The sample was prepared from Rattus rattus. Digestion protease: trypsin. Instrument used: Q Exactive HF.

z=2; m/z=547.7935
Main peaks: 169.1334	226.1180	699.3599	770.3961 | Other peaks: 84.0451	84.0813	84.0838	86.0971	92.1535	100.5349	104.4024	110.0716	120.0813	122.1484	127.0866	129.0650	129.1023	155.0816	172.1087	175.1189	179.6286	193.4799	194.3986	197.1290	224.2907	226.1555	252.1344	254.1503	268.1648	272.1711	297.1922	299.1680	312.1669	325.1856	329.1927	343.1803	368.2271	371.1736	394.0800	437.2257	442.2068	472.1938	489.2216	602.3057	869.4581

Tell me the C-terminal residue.
R, that is, arginine.

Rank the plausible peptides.
AGPVAPLC[Carbamidomethyl]PGR
Probability: 0.99

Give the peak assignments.
86.0971  L/I immonium
127.0866  internal-GP-CO
129.0650  b2+
155.0816  internal-GP
169.1334  internal-PV-CO
175.1189  y1+
197.1290  internal-PV
226.1180  b3+
254.1503  internal-GPV
268.1648  internal-PVA
297.1922  a4+
312.1669  y3-NH3+
325.1856  b4+
329.1927  y3+
371.1736  internal-PLC[Carbamidomethyl]
472.1938  y4-NH3+
489.2216  y4+
602.3057  y5+
699.3599  y6+
770.3961  y7+
869.4581  y8+